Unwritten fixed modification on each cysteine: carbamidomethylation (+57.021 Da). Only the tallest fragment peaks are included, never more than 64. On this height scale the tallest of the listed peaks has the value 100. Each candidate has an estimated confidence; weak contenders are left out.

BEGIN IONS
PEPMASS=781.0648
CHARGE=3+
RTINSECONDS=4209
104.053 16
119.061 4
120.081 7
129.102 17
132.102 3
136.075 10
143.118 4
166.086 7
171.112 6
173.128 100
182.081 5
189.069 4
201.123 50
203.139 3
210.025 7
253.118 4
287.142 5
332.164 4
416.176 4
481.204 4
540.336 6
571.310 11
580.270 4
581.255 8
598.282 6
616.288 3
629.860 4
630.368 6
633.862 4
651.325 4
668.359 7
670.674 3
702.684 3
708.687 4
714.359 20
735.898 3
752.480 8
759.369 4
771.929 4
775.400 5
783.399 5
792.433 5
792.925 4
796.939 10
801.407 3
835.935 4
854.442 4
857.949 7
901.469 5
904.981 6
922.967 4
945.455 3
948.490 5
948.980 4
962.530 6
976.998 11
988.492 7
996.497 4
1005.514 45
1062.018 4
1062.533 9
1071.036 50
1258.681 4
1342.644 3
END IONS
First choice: SIMGGSTDGLRQKQVDKLSSSF (prob. 99%)
Modifications: none
Calculated monoisotopic mass: 2340.1744 Da
Share of listed intensity explained: 67%
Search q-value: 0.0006
Order not fixed by the main ion series: S1-I2, G9-V15, L18-S20
Explained peaks:
104.053,imm M
120.081,imm F
143.118,int(GL-CO)
166.086,y(1)
171.112,int(GL)
173.128,a(2)
189.069,int(MG)
201.123,b(2)
253.118,y(2)
332.164,b(3)
651.325,y(6)-NH3
668.359,y(6)
714.359,y(20)^3
775.400,precursor-NH3^3
783.399,y(7)
796.939,y(14)^2
854.442,y(15)^2
901.469,b(17)^2
904.981,y(16)^2
948.490,y(17)^2
976.998,y(18)^2
996.497,y(19)-H2O^2
1005.514,y(19)^2
1062.018,y(20)-H2O^2
1062.533,y(20)-NH3^2
1071.036,y(20)^2

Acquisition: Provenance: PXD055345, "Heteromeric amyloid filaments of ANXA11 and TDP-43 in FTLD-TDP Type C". The sample was taken from Homo sapiens. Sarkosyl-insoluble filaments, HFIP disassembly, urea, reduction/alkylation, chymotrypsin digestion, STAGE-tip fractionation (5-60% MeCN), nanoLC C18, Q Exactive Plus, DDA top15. Conditions of this sample: material: prefrontal cortex, sarkosyl-insoluble filament extract; clinical group: FTLD-TDP type C; extract: sarkosyl-insoluble, chymotrypsin digest; fraction: 1. Digestion was done with chymotrypsin. Instrument: Q Exactive Plus; fragmentation: HCD.